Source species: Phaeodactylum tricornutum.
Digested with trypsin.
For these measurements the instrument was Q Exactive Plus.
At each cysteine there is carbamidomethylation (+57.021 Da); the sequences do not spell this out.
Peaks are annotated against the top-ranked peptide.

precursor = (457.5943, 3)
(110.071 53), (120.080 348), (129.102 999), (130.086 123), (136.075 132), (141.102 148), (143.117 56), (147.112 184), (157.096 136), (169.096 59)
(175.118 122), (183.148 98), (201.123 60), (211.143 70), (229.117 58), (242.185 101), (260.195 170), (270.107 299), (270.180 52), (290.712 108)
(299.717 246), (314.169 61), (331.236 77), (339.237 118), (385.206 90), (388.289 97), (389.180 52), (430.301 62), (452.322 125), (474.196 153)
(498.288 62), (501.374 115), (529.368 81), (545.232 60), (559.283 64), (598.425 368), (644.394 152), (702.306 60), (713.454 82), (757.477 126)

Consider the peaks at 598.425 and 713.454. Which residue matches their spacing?
Subtraction gives 115.029, which matches the residue mass of aspartate (D) (115.027).

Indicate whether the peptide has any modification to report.
The answer is no.

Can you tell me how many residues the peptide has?
Length: 13 residues.

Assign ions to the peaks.
y(1)-H2O: 129.102
y(5): 598.425
imm. F: 120.080
int PGD: 270.107
y(5)++: 299.717
y(1): 147.112
y(2): 260.195
int PGDFG: 474.196
a(2): 141.102
int PLKI: 452.322
y(1)-NH3: 130.086
int PLK: 339.237
y(4): 501.374
y(2)-H2O: 242.185
y(3): 388.289
y(6): 713.454
b(6): 545.232
b(2): 169.096

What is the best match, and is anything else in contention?
APGDFGLDPLKIK
Estimated confidence: 0.99
Other contenders: n/a
Probably co-isolated: GVLDVVAIK/2 at m/z 457.29, with b(2) 157.096, b(3) 270.180, b(4) 385.206, y(4) 430.301, y(5) 529.368, y(6) 644.394, y(7) 757.477